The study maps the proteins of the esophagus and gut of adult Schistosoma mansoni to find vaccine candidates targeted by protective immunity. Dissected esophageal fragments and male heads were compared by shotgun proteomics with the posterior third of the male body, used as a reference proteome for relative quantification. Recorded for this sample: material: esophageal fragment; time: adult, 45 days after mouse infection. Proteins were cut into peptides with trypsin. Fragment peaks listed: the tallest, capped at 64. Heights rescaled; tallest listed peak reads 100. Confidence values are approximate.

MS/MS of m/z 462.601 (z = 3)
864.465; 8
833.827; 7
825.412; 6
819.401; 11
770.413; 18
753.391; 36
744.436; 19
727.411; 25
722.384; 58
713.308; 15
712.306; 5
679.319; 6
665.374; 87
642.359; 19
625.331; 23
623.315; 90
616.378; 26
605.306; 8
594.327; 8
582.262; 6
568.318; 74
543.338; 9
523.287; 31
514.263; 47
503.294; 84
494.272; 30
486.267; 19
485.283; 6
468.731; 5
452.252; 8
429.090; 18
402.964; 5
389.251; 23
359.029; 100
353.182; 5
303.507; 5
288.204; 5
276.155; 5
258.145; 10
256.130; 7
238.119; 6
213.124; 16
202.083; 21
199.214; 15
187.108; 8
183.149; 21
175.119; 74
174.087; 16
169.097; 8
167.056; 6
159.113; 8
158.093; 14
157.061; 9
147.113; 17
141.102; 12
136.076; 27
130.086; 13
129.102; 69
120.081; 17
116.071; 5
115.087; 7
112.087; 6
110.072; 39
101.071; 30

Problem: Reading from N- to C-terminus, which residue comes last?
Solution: Arginine, symbol R.

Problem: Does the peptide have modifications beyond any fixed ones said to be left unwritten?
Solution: None.

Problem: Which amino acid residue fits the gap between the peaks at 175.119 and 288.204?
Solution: The gap equals 113.085 and corresponds to leucine or isoleucine (L/I), which has a residue mass of 113.084.

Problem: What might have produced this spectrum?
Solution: {"KLREDQLNTLR": 0.99}

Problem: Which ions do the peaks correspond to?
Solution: 101.071 immonium Q; 112.087 immonium R-NH3; 158.093 y1-NH3; 175.119 y1; 288.204 y2; 389.251 y3; 485.283 y4-H2O; 486.267 y4-NH3; 503.294 y4; 514.263 internal LRED; 616.378 y5; 625.331 b5-NH3; 642.359 b5; 727.411 y6-NH3; 744.436 y6; 753.391 b6-NH3; 770.413 b6

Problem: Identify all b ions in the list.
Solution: b5 and b6.

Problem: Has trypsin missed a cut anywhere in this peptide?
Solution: 2: after K1 and R3.

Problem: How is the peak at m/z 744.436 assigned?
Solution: The peak at m/z 744.436 is assigned to y6, which represents the last 6 residues (QLNTLR), charge 1+.